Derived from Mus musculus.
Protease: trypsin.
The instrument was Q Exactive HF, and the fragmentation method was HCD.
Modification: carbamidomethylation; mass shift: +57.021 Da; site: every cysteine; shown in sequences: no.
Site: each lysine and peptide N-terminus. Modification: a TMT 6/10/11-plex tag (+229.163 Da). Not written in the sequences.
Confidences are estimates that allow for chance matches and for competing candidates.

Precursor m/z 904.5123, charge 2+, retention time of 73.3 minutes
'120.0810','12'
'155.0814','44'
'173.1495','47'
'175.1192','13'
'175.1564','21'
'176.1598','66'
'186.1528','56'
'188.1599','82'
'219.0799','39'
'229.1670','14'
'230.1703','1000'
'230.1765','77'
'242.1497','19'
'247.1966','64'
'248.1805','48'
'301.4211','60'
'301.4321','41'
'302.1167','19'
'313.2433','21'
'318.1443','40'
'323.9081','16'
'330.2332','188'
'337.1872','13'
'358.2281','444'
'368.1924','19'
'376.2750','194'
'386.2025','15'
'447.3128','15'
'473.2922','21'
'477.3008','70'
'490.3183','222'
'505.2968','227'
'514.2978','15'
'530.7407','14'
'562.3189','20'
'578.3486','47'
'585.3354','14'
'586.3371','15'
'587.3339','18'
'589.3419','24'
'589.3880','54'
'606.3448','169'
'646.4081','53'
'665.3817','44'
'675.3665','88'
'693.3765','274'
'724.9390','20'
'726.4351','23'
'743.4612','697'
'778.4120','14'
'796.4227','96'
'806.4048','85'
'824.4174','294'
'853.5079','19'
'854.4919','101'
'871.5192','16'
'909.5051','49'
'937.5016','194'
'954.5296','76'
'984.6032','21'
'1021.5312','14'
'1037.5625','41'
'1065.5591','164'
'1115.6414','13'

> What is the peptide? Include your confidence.
QFTSMLQPGVNK (99%)

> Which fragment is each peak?
120.08: immonium F; 155.08: int. PG; 219.08: int. SM; 230.17: cleaved tag; 242.15: int. LQ; 330.23: a_1; 358.23: b_1; 368.19: int. PGVN; 376.28: y_1; 473.29: y_2-NH3; 477.30: a_2; 490.32: y_2; 505.30: b_2; 578.35: a_3; 589.39: y_3; 606.34: b_3; 646.41: y_4; 665.38: a_4; 675.37: b_4-H2O; 693.38: b_4; 726.44: y_5-NH3; 743.46: y_5; 796.42: a_5; 806.40: b_5-H2O; 824.42: b_5; 854.49: y_6-NH3; 871.52: y_6; 909.51: a_6; 937.50: b_6; 984.60: y_7; 1037.56: a_7; 1065.56: b_7; 1115.64: y_8

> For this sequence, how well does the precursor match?
A theoretical m/z of 904.5107 puts the error at +1.8 ppm.

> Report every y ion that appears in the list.
y1, y2, y3, y4, y5, y6, y7 and y8.

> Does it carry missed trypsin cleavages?
No missed cleavages.